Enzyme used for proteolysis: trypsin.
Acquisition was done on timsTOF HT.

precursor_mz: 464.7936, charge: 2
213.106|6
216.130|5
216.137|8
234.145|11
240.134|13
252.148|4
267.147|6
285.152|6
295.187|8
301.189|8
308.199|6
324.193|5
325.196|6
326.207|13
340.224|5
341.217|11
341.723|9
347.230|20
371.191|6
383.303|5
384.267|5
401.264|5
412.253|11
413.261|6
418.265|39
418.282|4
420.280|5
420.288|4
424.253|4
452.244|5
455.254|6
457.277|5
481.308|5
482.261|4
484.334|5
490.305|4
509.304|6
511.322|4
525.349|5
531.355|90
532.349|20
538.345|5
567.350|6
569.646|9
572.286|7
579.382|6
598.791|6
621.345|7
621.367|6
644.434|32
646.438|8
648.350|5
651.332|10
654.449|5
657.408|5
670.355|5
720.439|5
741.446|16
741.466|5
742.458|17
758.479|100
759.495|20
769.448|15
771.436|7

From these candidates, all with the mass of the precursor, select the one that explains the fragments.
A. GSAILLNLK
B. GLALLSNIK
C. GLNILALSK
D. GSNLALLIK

Best fit: C

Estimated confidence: almost certain
Explained peaks:
| m/z | ion |
|---|---|
| 216.137 | y2-H2O |
| 234.145 | y2 |
| 267.147 | b3-H2O |
| 285.152 | b3 |
| 341.217 | LNI internal |
| 347.230 | y3 |
| 412.253 | NILA internal |
| 418.265 | y4 |
| 511.322 | b5 |
| 531.355 | y5 |
| 644.434 | y6 |
| 741.446 | y7-NH3 |
| 758.479 | y7 |